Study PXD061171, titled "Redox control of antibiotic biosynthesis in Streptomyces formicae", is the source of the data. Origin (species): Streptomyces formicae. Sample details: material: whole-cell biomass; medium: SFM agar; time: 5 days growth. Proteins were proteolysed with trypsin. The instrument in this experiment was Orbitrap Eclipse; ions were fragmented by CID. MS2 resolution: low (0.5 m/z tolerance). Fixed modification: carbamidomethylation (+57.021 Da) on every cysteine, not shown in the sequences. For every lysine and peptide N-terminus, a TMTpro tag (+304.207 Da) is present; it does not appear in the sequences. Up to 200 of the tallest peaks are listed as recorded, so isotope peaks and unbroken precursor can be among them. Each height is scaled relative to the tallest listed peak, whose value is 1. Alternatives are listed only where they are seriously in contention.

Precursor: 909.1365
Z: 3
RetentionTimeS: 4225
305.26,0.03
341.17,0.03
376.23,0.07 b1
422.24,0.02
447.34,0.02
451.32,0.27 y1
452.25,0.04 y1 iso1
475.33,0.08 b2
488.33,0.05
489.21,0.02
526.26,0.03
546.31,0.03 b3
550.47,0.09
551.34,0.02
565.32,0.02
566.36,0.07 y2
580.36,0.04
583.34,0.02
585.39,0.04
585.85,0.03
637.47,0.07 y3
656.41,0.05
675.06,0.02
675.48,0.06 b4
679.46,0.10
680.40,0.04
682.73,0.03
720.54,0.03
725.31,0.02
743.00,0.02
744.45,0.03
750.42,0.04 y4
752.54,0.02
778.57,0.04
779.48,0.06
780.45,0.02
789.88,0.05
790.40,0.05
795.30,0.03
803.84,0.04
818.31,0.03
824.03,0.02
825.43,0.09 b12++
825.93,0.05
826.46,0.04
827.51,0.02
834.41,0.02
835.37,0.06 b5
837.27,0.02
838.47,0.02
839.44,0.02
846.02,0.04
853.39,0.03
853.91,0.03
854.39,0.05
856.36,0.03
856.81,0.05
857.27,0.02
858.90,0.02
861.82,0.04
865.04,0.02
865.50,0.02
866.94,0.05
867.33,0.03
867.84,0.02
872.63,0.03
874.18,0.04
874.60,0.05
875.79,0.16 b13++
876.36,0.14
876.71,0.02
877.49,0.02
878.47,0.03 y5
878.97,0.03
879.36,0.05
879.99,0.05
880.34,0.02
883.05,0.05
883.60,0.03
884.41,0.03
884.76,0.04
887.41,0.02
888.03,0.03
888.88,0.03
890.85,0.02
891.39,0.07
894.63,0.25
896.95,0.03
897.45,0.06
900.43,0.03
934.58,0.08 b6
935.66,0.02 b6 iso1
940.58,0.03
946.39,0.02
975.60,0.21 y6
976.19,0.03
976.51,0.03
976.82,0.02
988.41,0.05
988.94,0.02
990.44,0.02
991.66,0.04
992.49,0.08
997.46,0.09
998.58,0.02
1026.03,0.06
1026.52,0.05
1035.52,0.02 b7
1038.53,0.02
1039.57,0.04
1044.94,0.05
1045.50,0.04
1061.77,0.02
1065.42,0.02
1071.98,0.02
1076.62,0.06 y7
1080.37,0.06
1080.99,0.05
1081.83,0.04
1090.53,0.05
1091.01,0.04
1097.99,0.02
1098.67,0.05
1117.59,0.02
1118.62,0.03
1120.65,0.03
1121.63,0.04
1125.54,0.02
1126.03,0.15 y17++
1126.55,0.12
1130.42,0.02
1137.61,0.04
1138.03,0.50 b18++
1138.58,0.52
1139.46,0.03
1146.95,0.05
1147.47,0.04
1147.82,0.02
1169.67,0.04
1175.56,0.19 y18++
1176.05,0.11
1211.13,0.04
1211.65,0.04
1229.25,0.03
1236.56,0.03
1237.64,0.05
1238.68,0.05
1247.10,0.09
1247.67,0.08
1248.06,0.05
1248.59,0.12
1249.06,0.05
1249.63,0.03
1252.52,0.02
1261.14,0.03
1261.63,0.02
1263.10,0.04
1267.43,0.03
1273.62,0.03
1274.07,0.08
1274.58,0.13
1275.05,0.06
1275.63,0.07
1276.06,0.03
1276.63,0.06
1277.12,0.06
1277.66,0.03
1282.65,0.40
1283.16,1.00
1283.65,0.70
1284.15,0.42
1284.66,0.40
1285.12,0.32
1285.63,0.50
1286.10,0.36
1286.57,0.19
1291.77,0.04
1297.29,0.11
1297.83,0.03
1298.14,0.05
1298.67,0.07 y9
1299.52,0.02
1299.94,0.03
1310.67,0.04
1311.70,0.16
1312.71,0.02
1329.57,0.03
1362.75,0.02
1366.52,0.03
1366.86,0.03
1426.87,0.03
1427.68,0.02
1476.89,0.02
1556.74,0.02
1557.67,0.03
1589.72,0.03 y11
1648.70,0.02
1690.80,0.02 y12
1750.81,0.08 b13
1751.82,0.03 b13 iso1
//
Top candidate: AVAECVTTYQEATPQLADK, carrying a sodium ion in place of a proton (+21.982 Da) at an undetermined site
Confidence: toss-up
Observed mass: 2724.388 Da